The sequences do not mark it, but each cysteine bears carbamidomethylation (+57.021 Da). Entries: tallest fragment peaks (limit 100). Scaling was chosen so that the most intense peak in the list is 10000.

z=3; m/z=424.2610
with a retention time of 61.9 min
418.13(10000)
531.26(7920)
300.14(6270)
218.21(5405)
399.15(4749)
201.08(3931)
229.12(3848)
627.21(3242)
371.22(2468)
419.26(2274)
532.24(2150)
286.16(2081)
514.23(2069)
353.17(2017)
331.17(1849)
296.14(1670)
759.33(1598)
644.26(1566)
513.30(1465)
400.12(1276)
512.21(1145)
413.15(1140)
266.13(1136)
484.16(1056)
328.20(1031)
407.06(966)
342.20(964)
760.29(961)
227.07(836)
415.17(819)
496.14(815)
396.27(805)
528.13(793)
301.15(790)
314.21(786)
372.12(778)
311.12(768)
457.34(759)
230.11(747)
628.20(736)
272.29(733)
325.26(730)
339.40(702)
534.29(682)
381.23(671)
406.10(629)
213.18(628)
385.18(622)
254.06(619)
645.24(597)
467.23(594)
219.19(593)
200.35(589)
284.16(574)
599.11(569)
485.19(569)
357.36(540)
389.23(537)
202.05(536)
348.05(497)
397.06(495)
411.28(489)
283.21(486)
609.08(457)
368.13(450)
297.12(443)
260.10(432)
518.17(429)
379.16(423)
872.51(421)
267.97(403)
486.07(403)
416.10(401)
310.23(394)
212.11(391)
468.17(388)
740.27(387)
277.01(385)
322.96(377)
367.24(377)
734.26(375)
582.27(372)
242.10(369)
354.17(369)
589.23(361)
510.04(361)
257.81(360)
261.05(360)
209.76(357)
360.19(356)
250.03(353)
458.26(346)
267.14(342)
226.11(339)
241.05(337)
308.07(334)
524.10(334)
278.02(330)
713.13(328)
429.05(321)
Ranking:
  LDAVLDILSIAK [tentative, 50%]
  LDAVLDIISIAK [tentative, 50%]
The I/L forms fit the peaks equally well.
Ions assigned for the leading candidate: a2 at 201.08, y2 at 218.21, b2 at 229.12, y5++ at 266.13, b3 at 300.14, y3 at 331.17, b4 at 399.15, y4 at 418.13, y4 M+1 at 419.26, b5 at 512.21, y5-NH3 at 514.23, y5 at 531.26, y5 M+1 at 532.24, b6 at 627.21, b6 M+1 at 628.20, y6 at 644.26, y6 M+1 at 645.24, b7 at 740.27, y7 at 759.33, y7 M+1 at 760.29, y8 at 872.51

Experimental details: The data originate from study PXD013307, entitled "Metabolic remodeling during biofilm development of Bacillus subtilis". The sample was prepared from Bacillus subtilis subsp. subtilis NCIB 3610 = ATCC 6051 = DSM 10. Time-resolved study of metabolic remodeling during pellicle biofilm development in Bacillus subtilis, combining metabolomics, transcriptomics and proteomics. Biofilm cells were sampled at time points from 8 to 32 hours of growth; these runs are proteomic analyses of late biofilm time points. Recorded for this sample: strain: NCIB 3610; material: pellicle biofilm cells; time: 28 h. Cleavage enzyme: trypsin. Frag. method: HCD. Fragment masses are of low resolution, good to about 0.5 m/z.